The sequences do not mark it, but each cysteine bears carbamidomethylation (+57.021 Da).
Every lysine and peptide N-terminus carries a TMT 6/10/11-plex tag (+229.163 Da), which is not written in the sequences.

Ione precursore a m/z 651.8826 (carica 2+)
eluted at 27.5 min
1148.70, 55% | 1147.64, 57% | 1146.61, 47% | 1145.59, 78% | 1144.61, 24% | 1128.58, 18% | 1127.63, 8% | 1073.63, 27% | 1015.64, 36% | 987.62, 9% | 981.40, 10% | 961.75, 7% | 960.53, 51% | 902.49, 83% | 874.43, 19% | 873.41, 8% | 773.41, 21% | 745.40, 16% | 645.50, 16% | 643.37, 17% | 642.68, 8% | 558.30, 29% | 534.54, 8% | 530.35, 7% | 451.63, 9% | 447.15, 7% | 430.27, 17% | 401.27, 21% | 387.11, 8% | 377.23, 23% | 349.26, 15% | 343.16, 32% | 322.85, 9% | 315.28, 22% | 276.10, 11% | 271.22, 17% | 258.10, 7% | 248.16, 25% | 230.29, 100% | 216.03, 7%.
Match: LSQSQEILR, confident
Mods: only the fixed ones; Formula: C53[13C]4H100N15[15N]O18; Explained intensity: 42%; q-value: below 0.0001; Taxon: Mus musculus; Neutral mass: 1301.751 Da
Peak identities: 902.49 b6, 960.53 y8, 1015.64 b7, 343.16 b1, 558.30 b3, 315.28 a1, 773.41 b5, 401.27 y3, 874.43 a6, 1128.58 b8, 271.22 y2-NH3, 430.27 b2, 645.50 b4, 745.40 y6, 642.68 p-H2O²⁺, 873.41 y7

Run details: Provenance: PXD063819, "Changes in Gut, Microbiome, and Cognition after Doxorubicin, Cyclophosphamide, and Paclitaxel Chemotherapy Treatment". Sample source (organism): Mus musculus. The proteins had been digested by trypsin. Measurements were performed with Orbitrap Eclipse as the instrument. Fragment m/z values are accurate only to about 0.5.